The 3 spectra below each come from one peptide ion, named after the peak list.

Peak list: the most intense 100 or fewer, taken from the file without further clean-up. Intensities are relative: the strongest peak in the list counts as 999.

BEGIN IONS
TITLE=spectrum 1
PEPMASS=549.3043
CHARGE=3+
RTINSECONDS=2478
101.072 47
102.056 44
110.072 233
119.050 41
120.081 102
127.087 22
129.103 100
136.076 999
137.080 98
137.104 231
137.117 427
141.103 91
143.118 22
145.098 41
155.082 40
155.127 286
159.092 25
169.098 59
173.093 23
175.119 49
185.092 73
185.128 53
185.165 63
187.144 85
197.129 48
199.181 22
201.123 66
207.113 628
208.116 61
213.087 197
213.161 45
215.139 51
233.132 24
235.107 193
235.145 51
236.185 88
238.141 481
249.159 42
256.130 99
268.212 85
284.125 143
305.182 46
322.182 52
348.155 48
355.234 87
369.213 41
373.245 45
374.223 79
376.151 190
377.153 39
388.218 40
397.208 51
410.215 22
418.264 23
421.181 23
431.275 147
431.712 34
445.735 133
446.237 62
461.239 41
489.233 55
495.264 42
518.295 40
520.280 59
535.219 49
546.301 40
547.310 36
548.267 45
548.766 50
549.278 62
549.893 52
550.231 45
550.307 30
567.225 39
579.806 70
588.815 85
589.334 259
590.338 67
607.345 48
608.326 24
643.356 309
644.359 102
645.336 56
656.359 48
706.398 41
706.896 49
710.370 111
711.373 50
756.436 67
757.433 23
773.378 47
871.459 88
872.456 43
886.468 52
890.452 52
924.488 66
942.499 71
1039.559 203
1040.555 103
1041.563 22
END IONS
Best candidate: LLLSSELGWVSAAGSR - fairly confident, 85%
Annotation: 102.056 -> imm(E) | 159.092 -> imm(W) | 175.119 -> y1 | 199.181 -> a2 | 445.735 -> y9++ | 446.237 -> y9++ M+1 | 461.239 -> y5 | 643.356 -> b6 | 644.359 -> b6 M+1 | 710.370 -> y14++ | 756.436 -> b7 | 757.433 -> b7 M+1 | 890.452 -> y9

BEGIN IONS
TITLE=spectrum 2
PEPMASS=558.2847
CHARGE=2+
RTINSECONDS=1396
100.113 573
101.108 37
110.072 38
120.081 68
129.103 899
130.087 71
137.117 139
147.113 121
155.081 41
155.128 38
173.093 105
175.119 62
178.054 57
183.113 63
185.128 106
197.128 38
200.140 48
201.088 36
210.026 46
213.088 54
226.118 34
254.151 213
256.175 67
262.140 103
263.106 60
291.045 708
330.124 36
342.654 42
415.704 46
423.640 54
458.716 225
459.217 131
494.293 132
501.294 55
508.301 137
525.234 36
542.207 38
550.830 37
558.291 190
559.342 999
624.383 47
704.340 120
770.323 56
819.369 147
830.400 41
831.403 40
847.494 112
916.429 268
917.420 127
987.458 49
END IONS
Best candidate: KAPDAEELDK - confident, 99%
Annotation: 101.108 -> a1 | 129.103 -> y1-H2O | 130.087 -> y1-NH3 | 147.113 -> y1 | 183.113 -> b2-NH3 | 200.140 -> b2 | 262.140 -> y2 | 458.716 -> y8++ | 459.217 -> y8++ M+1 | 542.207 -> int. PDAEE | 704.340 -> y6 | 819.369 -> y7 | 916.429 -> y8 | 987.458 -> y9

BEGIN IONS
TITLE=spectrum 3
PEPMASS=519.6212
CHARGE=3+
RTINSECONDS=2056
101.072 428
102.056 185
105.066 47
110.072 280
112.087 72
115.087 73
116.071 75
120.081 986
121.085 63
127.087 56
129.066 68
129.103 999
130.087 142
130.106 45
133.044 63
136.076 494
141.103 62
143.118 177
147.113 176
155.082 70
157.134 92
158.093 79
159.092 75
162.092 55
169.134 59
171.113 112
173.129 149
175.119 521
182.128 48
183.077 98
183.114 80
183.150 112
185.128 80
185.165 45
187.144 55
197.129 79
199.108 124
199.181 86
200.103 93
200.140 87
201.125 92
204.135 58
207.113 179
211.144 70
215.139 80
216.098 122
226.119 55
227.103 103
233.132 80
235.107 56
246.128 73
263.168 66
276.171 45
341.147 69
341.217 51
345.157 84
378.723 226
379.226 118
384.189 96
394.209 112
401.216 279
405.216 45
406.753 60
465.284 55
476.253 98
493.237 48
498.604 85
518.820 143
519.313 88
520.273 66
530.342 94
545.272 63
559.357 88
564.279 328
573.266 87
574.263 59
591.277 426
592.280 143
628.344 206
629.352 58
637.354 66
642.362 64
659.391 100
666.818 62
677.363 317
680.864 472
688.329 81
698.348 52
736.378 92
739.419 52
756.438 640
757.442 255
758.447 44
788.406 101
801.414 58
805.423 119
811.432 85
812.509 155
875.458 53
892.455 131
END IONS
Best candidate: KFEADPLPENIRK - confident, 99%
Annotation: 102.056 -> imm(E) | 112.087 -> imm(R-NH3) | 120.081 -> imm(F) | 121.085 -> imm(F) M+1 | 129.103 -> y1-H2O | 130.087 -> y1-NH3 | 130.106 -> y1-H2O M+1 | 147.113 -> y1 | 200.140 -> y3-NH3++ | 276.171 -> b2 | 341.147 -> int. PEN | 378.723 -> y6++ | 379.226 -> y6++ M+1 | 401.216 -> b7++ | 405.216 -> b3 | 476.253 -> b4 | 530.342 -> y4 | 573.266 -> b5-H2O | 591.277 -> b5 | 592.280 -> b5 M+1 | 642.362 -> y5-NH3 | 659.391 -> y5 | 688.329 -> b6 | 739.419 -> y6-NH3 | 756.438 -> y6 | 757.442 -> y6 M+1 | 758.447 -> y6 M+2 | 801.414 -> b7

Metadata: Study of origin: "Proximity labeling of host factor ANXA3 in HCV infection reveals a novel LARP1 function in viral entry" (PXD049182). The study looks for host proteins near annexin A3 (ANXA3) in hepatitis C virus-infected hepatoma cells, using BioID2 proximity labeling with SILAC quantification. ANXA3-BioID2 or BioID2-only cells, HCV-infected or uninfected, were biotin-labeled. SILAC-labeled Huh7.5 cells, biotin labeling, streptavidin pull-down of mixed light/heavy lysates, SDS-PAGE and in-gel trypsin digestion; nanoAcquity C18 60 min gradient, Q Exactive DDA top15 HCD. Conditions of this sample: organism: Homo sapiens; hepatitis C virus; strain: Huh7.5; material: cell lysate streptavidin pull-down; extract: biotinylated proteins, streptavidin enrichment, in-gel trypsin digest. The digestion used trypsin. Run on Q Exactive, fragmented with HCD.